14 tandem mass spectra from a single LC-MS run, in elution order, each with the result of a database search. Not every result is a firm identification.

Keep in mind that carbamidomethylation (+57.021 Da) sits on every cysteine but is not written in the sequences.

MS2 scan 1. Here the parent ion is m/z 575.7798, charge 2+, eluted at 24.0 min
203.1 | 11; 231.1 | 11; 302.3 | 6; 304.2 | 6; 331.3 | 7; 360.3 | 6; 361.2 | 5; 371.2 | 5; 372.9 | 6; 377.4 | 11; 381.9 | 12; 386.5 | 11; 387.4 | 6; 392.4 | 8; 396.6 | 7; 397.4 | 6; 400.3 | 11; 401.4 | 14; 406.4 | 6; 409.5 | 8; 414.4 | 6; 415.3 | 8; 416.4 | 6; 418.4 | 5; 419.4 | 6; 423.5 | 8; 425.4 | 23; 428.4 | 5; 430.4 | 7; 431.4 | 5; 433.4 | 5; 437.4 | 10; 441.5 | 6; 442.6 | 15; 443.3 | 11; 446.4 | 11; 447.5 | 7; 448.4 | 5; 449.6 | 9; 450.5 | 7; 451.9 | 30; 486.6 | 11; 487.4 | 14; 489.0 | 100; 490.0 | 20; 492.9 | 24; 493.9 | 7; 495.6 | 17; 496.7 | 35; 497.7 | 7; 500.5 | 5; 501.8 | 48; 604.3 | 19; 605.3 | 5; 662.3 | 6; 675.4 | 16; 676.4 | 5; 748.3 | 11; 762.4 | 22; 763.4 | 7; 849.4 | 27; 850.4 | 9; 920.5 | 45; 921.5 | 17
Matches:
  VMASSADEGRK	very likely
Elemental formula: C45H79N15O18S
Bonds covered: 7 of 10
Order taken from the database: V1-M2, G9-K11
Peak identities: 203.1 is a2; 231.1 is b2; 302.3 is b3; 360.3 is y3; 371.2 is b4-18; 381.9 is y7^2; 425.4 is y8^2; 451.9 is y9-18^2; 604.3 is y5; 605.3 is y5 13C; 662.3 is b7; 675.4 is y6; 676.4 is y6 13C; 762.4 is y7; 849.4 is y8; 850.4 is y8 13C; 920.5 is y9; 921.5 is y9 13C

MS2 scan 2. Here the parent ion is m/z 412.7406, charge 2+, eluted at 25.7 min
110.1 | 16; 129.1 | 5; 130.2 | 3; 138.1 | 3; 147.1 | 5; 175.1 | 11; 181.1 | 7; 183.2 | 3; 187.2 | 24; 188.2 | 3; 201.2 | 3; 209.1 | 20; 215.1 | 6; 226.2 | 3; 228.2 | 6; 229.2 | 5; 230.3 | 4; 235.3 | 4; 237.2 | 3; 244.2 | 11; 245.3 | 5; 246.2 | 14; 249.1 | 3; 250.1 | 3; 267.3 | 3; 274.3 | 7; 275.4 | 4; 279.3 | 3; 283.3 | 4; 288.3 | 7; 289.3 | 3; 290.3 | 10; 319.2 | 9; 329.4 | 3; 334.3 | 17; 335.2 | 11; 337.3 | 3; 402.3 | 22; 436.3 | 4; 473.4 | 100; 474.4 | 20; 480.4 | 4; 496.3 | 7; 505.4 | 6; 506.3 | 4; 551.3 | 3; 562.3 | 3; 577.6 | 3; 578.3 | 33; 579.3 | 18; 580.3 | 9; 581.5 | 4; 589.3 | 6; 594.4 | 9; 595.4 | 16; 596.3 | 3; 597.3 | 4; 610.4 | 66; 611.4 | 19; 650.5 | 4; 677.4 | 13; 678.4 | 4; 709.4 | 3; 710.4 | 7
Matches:
  TIHAQVR	likely
Peak identities: 110.1 is imm H; 175.1 is y1; 187.2 is a2; 215.1 is b2; 274.3 is y2; 334.3 is b3-18; 402.3 is y3; 473.4 is y4; 474.4 is y4 13C; 551.3 is b5; 610.4 is y5; 611.4 is y5 13C; 650.5 is b6

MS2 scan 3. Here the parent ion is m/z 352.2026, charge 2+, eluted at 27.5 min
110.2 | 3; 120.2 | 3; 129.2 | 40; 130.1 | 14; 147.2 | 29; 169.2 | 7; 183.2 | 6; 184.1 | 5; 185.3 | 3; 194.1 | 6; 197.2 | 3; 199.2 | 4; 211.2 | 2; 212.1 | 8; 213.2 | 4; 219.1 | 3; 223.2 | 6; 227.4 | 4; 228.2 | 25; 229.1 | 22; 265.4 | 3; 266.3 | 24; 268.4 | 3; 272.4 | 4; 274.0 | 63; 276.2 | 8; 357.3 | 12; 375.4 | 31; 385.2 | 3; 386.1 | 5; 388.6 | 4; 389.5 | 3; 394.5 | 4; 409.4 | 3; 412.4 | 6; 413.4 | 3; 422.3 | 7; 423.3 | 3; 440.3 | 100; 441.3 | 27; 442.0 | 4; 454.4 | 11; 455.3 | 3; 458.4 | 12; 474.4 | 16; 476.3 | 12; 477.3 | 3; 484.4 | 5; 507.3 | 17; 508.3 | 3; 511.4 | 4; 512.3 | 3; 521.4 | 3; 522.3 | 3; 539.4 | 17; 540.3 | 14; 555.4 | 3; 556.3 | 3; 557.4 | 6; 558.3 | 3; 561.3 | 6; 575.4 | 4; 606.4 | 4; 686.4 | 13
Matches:
  GAVTIDK	toss-up
Peak identities: 129.2 is b2; 147.2 is y1; 228.2 is b3; 357.3 is y3-18; 375.4 is y3; 458.4 is y4-18; 476.3 is y4; 477.3 is y4 13C; 539.4 is b6-18; 575.4 is y5

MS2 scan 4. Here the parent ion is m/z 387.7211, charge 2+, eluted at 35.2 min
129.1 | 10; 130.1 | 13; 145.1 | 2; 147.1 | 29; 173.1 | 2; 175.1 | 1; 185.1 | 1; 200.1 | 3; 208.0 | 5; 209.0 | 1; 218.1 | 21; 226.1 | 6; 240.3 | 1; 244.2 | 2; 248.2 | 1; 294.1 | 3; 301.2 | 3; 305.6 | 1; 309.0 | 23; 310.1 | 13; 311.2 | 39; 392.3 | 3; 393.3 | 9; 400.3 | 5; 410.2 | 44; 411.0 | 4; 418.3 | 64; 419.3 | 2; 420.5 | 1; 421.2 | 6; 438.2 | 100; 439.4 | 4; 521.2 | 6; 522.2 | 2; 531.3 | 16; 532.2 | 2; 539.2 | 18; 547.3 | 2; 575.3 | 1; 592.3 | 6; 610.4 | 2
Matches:
  ENLVTAK	likely
Peak identities: 129.1 is y1-18; 130.1 is y1-17; 147.1 is y1; 200.1 is y2-18; 218.1 is y2; 226.1 is b2-18; 301.2 is y3-18; 400.3 is y4-18; 418.3 is y4; 419.3 is y4 13C; 438.2 is b4-18; 439.4 is b4-18 13C; 531.3 is y5; 532.2 is y5 13C; 539.2 is b5-18

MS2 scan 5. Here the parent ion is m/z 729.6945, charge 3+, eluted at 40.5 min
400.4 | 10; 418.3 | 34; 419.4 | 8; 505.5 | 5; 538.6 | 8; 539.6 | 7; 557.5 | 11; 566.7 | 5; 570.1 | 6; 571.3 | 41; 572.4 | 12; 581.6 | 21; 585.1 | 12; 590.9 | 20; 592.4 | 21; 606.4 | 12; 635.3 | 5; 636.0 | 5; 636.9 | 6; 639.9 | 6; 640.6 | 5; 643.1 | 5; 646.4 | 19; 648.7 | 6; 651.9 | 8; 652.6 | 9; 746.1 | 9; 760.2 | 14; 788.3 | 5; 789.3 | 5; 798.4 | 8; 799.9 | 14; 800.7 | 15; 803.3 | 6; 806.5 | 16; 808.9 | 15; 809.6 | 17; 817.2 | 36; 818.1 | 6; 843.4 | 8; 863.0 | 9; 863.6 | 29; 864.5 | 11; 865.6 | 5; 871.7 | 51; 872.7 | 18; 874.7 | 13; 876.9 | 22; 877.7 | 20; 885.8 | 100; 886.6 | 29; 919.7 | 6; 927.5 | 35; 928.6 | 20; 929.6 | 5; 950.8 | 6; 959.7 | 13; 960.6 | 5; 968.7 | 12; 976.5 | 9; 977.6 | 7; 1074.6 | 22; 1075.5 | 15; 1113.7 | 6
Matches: not identified

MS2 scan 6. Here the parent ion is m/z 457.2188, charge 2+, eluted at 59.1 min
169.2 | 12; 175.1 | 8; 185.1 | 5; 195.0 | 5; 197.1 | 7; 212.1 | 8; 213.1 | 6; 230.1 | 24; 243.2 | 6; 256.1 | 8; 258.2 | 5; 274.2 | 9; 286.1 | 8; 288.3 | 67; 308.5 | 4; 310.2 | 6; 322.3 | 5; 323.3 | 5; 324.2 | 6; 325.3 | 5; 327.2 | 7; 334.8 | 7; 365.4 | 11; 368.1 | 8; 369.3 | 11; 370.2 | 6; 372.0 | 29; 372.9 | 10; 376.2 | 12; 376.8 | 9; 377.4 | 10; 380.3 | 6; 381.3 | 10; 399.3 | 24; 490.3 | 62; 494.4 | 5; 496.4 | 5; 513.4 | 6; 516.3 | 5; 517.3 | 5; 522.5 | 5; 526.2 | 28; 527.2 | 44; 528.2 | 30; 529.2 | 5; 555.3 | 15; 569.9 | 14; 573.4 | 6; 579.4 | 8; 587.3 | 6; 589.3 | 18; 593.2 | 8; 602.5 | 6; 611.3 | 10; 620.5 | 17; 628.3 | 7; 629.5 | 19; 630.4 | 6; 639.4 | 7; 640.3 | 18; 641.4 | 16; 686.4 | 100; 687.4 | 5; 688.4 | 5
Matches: no confident match

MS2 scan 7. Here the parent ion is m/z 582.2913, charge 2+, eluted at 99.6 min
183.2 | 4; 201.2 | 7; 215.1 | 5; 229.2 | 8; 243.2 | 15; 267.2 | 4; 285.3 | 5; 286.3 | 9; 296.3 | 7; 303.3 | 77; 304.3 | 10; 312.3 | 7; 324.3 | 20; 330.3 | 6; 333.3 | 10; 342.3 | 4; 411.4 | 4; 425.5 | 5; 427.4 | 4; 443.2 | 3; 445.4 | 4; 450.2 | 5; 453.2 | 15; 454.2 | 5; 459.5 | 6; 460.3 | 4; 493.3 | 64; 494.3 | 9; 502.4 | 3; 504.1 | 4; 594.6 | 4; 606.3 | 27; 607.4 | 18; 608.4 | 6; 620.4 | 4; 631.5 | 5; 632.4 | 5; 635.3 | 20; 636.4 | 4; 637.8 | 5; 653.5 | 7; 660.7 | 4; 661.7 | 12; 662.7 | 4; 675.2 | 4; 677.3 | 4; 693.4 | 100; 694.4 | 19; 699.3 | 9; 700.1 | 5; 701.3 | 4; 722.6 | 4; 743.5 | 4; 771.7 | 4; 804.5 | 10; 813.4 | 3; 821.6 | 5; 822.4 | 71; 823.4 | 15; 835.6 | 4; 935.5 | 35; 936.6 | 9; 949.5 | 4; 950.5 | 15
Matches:
  EVIESICWK	near certain
Elemental formula: C52H82N12O16S
Bonds covered: 6 of 8
Order taken from the database: E1-V2, W8-K9
Peak identities: 201.2 is a2; 229.2 is b2; 324.3 is b3-18; 333.3 is y2; 342.3 is b3; 453.2 is b4-18; 454.2 is b4-18 13C; 493.3 is y3; 494.3 is y3 13C; 606.3 is y4; 653.5 is b6-18; 693.4 is y5; 694.4 is y5 13C; 804.5 is y6-18; 813.4 is b7-18; 822.4 is y6; 823.4 is y6 13C; 935.5 is y7; 936.6 is y7 13C

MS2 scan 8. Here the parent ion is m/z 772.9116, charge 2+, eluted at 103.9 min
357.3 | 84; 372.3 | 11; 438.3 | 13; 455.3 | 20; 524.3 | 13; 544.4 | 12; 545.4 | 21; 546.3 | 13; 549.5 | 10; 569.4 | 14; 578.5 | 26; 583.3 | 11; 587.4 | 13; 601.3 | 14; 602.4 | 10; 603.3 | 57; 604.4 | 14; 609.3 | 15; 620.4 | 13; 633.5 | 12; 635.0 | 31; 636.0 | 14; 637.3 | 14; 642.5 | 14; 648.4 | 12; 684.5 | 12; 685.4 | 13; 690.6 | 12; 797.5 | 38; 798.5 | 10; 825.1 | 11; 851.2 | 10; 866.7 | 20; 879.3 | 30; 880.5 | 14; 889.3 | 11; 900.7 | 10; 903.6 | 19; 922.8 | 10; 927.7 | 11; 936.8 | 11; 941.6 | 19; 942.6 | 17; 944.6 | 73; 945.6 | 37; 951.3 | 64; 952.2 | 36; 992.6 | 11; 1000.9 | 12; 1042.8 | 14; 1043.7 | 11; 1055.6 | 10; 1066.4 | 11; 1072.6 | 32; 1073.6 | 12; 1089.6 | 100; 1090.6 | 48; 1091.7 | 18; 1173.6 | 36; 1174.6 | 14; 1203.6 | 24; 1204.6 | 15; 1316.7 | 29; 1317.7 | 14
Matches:
  VQLNPLIYGGGQER selected as M+1	very likely
Elemental formula: C68H110N20O21
Bonds covered: 8 of 13
Order taken from the database: V1-Q2, I7-Y8, G11-R14
Peak identities: 438.3 is b4-17; 455.3 is b4; 524.3 is a5; 545.4 is y10^2; 546.3 is y5; 603.3 is y6; 604.4 is y6 13C; 637.3 is a6; 648.4 is b6-17; 879.3 is y8; 880.5 is y8 13C; 941.6 is b8; 992.6 is y9; 1055.6 is b10; 1072.6 is y10-17; 1073.6 is y10-17 13C; 1089.6 is y10; 1090.6 is y10 13C; 1203.6 is y11; 1204.6 is y11 13C; 1316.7 is y12; 1317.7 is y12 13C

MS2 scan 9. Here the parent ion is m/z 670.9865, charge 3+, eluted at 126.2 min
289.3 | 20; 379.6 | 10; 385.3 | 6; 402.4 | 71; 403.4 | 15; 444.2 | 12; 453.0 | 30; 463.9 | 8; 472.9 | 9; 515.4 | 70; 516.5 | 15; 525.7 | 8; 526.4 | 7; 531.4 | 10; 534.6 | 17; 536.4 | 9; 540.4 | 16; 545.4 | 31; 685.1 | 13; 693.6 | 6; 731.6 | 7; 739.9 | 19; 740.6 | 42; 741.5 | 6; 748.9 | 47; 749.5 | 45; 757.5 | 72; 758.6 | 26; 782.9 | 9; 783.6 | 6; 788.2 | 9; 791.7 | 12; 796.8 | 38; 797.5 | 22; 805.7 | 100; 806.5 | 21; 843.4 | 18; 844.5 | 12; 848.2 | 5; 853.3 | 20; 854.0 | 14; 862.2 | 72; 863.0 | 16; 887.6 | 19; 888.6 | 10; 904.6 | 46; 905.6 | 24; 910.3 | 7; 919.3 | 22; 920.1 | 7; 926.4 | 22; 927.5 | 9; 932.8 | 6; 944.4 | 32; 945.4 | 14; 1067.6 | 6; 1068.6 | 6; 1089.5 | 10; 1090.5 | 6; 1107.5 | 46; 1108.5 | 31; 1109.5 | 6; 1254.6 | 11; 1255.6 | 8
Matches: not identified

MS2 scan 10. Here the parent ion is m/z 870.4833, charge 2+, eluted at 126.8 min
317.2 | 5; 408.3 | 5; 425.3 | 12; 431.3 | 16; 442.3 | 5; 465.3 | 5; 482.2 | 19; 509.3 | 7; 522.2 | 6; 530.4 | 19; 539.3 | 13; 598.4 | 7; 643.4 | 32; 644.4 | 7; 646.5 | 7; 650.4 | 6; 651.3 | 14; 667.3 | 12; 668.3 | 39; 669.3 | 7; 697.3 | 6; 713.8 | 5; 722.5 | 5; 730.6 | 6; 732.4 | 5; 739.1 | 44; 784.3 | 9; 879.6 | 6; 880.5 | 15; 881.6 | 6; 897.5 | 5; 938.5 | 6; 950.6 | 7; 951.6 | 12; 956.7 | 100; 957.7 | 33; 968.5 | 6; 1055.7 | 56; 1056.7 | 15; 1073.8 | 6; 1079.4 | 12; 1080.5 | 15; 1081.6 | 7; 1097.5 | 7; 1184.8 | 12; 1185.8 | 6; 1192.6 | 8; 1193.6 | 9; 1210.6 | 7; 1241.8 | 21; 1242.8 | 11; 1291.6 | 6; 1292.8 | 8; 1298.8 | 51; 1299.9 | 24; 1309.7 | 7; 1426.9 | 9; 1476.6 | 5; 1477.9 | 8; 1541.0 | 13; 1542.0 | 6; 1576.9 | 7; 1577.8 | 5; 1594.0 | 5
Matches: no confident match

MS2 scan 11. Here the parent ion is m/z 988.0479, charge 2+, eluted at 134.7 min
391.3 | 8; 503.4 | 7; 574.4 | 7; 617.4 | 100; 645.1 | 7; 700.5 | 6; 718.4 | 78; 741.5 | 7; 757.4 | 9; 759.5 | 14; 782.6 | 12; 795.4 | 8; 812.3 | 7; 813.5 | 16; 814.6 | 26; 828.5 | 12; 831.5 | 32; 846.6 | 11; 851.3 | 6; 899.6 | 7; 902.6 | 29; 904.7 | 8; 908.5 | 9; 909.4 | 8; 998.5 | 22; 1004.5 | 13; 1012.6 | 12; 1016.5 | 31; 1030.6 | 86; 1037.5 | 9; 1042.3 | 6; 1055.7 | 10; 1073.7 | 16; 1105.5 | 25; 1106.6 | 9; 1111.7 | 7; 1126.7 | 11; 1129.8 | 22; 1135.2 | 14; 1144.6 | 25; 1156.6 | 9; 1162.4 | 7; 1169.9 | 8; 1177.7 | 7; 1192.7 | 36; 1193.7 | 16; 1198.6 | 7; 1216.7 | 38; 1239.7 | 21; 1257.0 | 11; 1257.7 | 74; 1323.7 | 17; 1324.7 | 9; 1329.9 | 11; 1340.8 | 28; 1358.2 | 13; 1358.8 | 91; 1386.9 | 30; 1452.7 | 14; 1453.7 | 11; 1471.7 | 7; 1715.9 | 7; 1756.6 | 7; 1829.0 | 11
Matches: no confident match

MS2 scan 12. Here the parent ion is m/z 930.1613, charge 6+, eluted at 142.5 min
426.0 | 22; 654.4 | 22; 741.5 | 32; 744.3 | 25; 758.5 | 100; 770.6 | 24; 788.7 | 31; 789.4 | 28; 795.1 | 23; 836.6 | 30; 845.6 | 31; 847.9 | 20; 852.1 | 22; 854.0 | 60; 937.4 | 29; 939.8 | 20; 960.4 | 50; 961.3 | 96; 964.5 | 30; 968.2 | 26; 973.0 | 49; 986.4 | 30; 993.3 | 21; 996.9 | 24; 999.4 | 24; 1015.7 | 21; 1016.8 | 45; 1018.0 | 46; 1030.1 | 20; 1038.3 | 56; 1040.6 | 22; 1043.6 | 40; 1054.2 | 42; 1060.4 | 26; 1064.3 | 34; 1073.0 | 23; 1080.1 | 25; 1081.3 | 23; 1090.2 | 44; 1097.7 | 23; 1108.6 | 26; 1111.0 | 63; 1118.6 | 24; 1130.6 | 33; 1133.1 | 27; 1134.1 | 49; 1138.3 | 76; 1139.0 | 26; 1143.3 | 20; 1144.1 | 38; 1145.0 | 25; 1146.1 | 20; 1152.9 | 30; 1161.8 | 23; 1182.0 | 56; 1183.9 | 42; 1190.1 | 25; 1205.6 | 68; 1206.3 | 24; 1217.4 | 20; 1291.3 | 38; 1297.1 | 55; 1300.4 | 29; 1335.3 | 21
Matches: no confident match

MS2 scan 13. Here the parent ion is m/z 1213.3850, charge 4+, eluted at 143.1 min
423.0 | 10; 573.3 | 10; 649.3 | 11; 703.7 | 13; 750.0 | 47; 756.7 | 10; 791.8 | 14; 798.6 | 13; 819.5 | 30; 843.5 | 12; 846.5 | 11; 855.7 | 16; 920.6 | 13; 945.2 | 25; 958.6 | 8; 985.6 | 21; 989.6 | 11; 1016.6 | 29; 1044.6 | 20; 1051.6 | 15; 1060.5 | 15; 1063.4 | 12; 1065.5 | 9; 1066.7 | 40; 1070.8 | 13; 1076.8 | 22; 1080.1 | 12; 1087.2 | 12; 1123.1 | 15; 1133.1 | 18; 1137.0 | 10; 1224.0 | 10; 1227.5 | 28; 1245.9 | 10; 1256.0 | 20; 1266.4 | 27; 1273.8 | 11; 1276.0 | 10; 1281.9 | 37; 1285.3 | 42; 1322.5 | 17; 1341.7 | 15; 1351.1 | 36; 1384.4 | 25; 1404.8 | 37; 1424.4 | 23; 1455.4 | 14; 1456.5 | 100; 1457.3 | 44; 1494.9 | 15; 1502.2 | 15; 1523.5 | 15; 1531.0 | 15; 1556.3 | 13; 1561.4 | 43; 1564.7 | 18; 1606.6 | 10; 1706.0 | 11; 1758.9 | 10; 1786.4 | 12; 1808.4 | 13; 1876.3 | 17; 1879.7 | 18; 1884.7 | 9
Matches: unidentified

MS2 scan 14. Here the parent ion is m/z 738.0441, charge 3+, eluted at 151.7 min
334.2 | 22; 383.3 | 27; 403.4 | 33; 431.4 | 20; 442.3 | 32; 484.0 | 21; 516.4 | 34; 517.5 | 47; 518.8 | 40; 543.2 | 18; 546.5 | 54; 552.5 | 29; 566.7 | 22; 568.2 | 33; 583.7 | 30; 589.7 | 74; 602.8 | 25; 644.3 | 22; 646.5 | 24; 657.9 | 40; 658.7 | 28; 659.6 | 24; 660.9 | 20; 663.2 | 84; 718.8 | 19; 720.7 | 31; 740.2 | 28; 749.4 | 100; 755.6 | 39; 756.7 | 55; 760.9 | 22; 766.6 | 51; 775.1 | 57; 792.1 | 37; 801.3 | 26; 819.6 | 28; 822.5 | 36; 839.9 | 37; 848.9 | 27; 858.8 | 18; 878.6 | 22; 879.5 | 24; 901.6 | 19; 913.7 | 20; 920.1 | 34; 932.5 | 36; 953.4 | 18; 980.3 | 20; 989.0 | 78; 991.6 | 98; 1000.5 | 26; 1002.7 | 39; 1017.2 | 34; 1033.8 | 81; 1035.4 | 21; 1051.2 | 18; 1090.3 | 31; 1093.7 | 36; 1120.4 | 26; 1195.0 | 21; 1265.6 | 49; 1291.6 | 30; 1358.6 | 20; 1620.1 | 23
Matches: unknown

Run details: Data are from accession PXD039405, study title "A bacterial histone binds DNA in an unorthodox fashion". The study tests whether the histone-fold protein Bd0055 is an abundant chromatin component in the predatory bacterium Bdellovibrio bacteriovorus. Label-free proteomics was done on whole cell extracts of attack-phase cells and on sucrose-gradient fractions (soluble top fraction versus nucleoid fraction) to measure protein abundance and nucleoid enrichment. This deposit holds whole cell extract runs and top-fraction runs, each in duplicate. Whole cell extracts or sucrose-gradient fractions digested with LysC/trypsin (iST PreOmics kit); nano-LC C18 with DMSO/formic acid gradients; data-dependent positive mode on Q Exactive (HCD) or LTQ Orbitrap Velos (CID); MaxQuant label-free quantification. Sample conditions: organism: Bdellovibrio bacteriovorus; material: cells; extract: sucrose gradient top fraction (soluble cytosolic proteins); method: LTQ Orbitrap Velos, CID, 120 min stepped gradient. Enzymatic digestion was performed using trypsin. Fragmentation technique: CID. Low-resolution MS/MS; allow 0.5 m/z on fragment masses.